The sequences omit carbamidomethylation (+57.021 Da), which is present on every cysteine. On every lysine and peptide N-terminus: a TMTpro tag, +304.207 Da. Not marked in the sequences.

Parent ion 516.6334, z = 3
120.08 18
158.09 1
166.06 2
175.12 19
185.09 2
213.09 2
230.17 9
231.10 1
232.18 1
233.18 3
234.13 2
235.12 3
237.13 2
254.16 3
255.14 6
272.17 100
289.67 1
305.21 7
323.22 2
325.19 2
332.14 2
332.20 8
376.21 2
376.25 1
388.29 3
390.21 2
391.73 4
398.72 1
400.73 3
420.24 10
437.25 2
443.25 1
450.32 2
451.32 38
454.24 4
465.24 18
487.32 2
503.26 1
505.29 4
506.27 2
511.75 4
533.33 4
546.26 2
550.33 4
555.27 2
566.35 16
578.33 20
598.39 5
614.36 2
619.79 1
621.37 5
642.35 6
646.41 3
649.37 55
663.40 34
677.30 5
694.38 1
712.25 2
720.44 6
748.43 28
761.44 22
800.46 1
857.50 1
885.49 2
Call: CLAVHPDK - confident
PTMs: only the fixed ones | Monoisotopic mass: 1546.8787 Da | Mass error: -0.2 ppm | Intensity explained: 50% | Cleavages seen: 7 of 7 | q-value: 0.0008 | From protein: Echinoderm microtubule-associated protein-like 4 (Eml4, A0A0G2K2Z0) | Location: 325-332 | Organism: Rattus norvegicus | Precursor neutral mass: 1546.878 Da | Order taken from the database: none
What each peak is:
120.08 18 <?>
158.09 1 <?>
166.06 2 <?>
175.12 19 <?>
185.09 2 <internal PD-CO>
213.09 2 <internal PD>
230.17 9 <?>
231.10 1 <?>
232.18 1 <?>
233.18 3 <?>
234.13 2 <?>
235.12 3 <internal HP>
237.13 2 <internal VH>
254.16 3 <?>
255.14 6 <?>
272.17 100 <?>
289.67 1 <?>
305.21 7 <intact tag>
323.22 2 <?>
325.19 2 <?>
332.14 2 <?>
332.20 8 <y3²⁺>
376.21 2 <?>
376.25 1 <?>
388.29 3 <?>
390.21 2 <?>
391.73 4 <y4-H2O²⁺>
398.72 1 <?>
400.73 3 <y4²⁺>
420.24 10 <?>
437.25 2 <a1>
443.25 1 <b5²⁺>
450.32 2 <?>
451.32 38 <y1>
454.24 4 <?>
465.24 18 <b1>
487.32 2 <?>
503.26 1 <?>
505.29 4 <?>
506.27 2 <?>
511.75 4 <?>
533.33 4 <y7-H2O²⁺>
546.26 2 <?>
550.33 4 <a2>
555.27 2 <?>
566.35 16 <y2>
578.33 20 <b2>
598.39 5 <?>
614.36 2 <?>
619.79 1 <?>
621.37 5 <a3>
642.35 6 <?>
646.41 3 <?>
649.37 55 <b3>
663.40 34 <y3>
677.30 5 <?>
694.38 1 <?>
712.25 2 <?>
720.44 6 <a4>
748.43 28 <b4>
761.44 22 <?>
800.46 1 <y4>
857.50 1 <a5>
885.49 2 <b5>

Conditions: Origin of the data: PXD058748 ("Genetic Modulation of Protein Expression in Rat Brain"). Sample organism: Rattus norvegicus. Sample details: material: whole brain. The proteins were cleaved with trypsin. How were the spectra acquired? On Orbitrap Fusion, using HCD.